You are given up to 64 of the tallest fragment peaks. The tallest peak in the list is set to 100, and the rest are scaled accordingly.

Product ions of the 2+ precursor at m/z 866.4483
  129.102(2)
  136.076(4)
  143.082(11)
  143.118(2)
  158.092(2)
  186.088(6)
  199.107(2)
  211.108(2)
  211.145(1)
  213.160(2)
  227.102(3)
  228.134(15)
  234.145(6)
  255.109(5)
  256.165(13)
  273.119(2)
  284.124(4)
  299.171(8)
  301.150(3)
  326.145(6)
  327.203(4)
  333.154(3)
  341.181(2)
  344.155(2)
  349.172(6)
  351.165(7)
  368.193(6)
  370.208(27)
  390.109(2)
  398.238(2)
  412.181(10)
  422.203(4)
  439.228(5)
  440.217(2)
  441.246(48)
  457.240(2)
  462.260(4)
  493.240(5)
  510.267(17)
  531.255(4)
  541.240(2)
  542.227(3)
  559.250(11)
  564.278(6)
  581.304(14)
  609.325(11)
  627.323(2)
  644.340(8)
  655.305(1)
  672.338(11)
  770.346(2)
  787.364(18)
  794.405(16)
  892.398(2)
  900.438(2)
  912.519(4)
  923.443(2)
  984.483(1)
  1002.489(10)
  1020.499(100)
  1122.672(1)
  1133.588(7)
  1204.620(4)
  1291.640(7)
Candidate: [Carbamyl]-VLNASAIPEGQFIDSK (90%)
PTMs: carbamylation on the N-terminus | Molecular formula: C76H122N20O26 | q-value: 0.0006 | Neutral mass: 1730.882 Da
Matched peaks: 1020.499 -> y9, 441.246 -> b4, 370.208 -> b3, 510.267 -> b5-H2O, 794.405 -> y7, 228.134 -> internal LN, 581.304 -> b6-H2O, 256.165 -> b2, 559.250 -> internal PEGQF, 143.082 -> b1, 672.338 -> internal PEGQFI, 609.325 -> y5, 1002.489 -> y9-H2O, 412.181 -> internal PEGQ, 299.171 -> internal LNA, 1133.588 -> y10, 234.145 -> y2, 349.172 -> y3, 186.088 -> internal NA, 255.109 -> internal NAS-H2O, 462.260 -> y4, 1204.620 -> y11, 284.124 -> internal PEG, 333.154 -> internal GQF, 227.102 -> internal PE, 923.443 -> y8, 344.155 -> internal NASA, 273.119 -> internal NAS, 199.107 -> internal PE-CO, 129.102 -> y1-H2O, 158.092 -> internal NA-CO, 211.145 -> internal IP

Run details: Sample organism: Mus musculus. Experimental condition: strain: C57BL/6; material: knee joint cartilage; health: osteoarthritis (anterior cruciate ligament transection). Cleavage enzyme: trypsin. Mass spectrometer: Q Exactive HF.